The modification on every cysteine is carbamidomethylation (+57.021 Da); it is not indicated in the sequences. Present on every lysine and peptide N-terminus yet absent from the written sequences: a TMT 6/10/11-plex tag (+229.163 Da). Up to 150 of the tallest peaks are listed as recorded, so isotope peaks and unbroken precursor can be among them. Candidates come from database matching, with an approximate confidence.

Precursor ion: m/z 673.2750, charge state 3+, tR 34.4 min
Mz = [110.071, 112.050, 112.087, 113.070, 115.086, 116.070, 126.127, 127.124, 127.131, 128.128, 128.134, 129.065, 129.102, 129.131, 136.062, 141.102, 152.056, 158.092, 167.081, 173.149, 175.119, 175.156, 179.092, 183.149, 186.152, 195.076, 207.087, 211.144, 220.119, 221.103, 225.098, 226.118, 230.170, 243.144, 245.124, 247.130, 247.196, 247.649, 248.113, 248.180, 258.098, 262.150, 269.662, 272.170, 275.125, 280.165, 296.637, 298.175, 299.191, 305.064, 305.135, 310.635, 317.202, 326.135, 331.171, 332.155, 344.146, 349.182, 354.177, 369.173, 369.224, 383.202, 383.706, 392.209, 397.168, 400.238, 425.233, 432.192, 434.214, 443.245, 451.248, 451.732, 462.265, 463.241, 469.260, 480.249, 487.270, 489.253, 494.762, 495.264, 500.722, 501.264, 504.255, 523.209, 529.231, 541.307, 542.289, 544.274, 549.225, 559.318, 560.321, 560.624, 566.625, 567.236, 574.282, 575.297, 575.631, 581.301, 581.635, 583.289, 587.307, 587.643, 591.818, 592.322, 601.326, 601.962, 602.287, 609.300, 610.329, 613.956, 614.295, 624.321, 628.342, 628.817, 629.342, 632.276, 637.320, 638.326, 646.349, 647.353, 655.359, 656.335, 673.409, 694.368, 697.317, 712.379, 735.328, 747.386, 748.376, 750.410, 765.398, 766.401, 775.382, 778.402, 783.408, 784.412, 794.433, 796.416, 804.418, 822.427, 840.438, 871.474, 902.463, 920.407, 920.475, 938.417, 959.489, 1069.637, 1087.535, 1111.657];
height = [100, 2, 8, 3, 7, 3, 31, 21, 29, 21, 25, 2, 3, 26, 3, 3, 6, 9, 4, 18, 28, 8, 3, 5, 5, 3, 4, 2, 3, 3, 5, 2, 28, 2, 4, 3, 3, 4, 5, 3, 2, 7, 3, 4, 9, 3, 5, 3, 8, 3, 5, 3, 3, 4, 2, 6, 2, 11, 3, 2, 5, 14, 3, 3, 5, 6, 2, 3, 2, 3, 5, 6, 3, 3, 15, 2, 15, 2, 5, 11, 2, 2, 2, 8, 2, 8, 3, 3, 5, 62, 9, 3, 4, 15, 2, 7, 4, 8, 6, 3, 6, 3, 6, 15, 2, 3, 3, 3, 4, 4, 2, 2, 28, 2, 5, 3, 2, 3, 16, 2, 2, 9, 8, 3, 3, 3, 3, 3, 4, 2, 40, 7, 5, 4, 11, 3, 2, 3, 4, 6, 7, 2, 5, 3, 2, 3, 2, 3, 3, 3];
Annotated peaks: 175.119 y(1), 262.150 y(2), 349.182 y(3), 462.265 y(4), 559.318 y(5), 280.165 y(5)^2+, 432.192 y(7)^2+, 500.722 y(8)^2+, 317.202 b(1), 158.092 y(1)-17, 245.124 y(2)-17, 331.171 y(3)-18, 332.155 y(3)-17, 541.307 y(5)-18, 542.289 y(5)-17, 628.342 y(6)-98, 765.398 y(7)-98, 383.202 y(7)-98^2+, 902.463 y(8)-98, 451.732 y(8)-98^2+, 1087.535 y(10)-98, 544.274 y(10)-98^2+, 400.238 b(2)-98, 567.236 b(3)-98, 735.328 b(5)-98, 920.407 b(7)-98, 529.231 b(8)-98^2+, 129.065 int(AG), 183.149 int(PI-28), 211.144 int(PI), 226.118 int(PAG), 247.130 int(HH-28), 275.125 int(HH), 298.175 int(PIS), 305.064 int(HS(ph)), 354.177 int(PAGQ), 110.071 imm. H, 112.087 imm. R-17, 230.170 intact tag, 126.127 reporter ion, 127.124 reporter ion, 127.131 reporter ion, 128.128 reporter ion, 128.134 reporter ion, 129.131 reporter ion, 383.706 y(7)-98^2+ isotope, 560.321 y(5) isotope, 629.342 y(6)-98 isotope, 766.401 y(7)-98 isotope
Match: ST(ph)S(ph)PAGQHHS(ph)PISSR
Reliability: tentative, 50%
Next best: S(ph)TS(ph)PAGQHHS(ph)PISSR - tentative, 45%
Localization is not certain.
Protein's organism: Homo sapiens
Measured neutral mass: 2016.803 Da

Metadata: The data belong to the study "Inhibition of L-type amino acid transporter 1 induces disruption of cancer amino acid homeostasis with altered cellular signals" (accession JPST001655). Organism: Homo sapiens. Conditions of this sample: material: biliary tract cancer cells; strain: KKU-100; time: 15 min; extract: Fe(III)-IMAC phosphopeptide enrichment. Digestion: trypsin. Acquisition instrument: Q Exactive.